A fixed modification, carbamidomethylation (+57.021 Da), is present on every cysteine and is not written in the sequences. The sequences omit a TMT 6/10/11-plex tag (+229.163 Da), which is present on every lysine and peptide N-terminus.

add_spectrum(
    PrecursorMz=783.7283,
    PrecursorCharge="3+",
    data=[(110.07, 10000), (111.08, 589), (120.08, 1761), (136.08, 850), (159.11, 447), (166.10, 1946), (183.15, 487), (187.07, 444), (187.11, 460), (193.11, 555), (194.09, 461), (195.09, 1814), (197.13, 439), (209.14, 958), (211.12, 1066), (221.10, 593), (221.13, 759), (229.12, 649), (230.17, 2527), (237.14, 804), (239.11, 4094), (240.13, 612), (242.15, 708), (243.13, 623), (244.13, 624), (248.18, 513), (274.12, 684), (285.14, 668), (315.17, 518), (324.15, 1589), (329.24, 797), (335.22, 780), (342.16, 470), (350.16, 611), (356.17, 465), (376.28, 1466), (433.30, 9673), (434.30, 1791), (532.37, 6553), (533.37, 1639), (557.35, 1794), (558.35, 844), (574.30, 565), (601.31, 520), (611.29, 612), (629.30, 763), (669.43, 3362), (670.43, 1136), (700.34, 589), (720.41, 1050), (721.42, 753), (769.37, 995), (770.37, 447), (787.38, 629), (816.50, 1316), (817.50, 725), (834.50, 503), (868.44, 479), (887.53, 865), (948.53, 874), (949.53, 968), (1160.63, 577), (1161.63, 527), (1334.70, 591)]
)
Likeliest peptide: VEPGGFALNDRM[Oxidation]M[Oxidation]LT[Phospho]K - very high, 99%
Modified residues: oxidation on M12, oxidation on M13 and phosphorylation on T15
Measured neutral mass: 2348.163 Da
Peak labels:
376.28  y1
557.35  y2
670.43  y3
329.24  b1
669.43  b5
816.50  b6
887.53  b7
120.08  immonium F
558.35  y2 M+1

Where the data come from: Species of origin: Mus musculus. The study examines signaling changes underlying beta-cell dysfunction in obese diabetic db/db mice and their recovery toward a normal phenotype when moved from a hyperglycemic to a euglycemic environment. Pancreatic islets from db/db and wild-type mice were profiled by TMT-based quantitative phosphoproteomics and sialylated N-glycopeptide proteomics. Experimental condition: strain: C57BL/6J; material: pancreatic islets. Fragment m/z values are accurate only to about 0.5.